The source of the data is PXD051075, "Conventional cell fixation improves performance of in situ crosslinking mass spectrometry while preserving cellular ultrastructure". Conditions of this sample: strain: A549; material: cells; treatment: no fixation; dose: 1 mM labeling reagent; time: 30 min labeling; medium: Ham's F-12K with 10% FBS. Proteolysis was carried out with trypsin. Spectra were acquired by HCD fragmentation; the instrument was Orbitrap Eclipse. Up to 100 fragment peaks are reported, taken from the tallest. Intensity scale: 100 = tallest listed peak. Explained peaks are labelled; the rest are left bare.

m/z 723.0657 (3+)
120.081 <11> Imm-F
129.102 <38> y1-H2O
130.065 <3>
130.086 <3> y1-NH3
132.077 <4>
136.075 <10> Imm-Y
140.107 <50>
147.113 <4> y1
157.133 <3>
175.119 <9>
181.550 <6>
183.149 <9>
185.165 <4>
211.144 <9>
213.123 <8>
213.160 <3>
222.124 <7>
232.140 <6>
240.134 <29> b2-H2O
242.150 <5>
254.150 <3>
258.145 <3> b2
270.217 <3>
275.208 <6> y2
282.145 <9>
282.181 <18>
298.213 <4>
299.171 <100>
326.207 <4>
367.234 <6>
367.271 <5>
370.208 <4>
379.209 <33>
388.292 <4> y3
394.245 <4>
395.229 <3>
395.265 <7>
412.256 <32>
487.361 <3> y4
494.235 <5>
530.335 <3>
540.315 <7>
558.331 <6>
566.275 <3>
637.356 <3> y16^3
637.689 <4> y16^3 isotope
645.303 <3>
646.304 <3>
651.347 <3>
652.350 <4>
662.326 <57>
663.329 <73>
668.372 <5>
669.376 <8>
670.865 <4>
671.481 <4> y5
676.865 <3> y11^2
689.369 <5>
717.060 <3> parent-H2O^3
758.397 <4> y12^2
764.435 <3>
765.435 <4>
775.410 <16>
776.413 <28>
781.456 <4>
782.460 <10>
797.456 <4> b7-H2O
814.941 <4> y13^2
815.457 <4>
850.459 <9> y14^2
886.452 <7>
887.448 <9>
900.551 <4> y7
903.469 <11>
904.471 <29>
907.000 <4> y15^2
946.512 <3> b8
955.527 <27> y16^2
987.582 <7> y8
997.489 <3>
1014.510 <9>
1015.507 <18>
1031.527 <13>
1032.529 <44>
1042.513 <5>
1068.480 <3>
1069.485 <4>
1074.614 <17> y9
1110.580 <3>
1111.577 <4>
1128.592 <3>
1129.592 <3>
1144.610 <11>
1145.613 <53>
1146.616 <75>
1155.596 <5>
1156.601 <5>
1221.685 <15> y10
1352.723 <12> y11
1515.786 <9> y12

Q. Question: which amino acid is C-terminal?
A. Lysine, symbol K.

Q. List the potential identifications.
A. EKPLALYMFSSNDK(+56.03)VIKK (confidence 0.90)